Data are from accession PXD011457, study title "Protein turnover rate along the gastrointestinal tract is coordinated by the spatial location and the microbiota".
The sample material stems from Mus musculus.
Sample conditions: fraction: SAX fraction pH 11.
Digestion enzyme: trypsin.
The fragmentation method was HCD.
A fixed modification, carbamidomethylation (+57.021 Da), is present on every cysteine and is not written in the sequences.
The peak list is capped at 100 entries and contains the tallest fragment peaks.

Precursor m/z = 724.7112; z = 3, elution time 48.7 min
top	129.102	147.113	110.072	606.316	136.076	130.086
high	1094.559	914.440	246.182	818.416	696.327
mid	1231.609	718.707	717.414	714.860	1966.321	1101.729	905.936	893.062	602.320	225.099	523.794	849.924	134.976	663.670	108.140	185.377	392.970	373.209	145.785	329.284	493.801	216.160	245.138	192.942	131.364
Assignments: 147.11: y1, 246.18: y2, 717.41: y6, 818.42: b7, 1094.56: b9, 1231.61: b10, 849.92: b14²⁺, 914.44: b15²⁺, 129.10: y1-H2O, 130.09: y1-NH3, 905.94: b15-NH3²⁺, 718.71: precursor-H2O³⁺, 225.10: internal-HS, 110.07: immonium H, 136.08: immonium Y
Matches:
1. AYQDRLAYLHSHKDEVVK (confidence 0.90)
Modifications: none | Calculated mass: 2171.1124 Da | Precursor error: -0.3 ppm | Share of listed intensity explained: 64% | Bonds covered: 8 of 17 | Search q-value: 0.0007 | Taxon: Mus musculus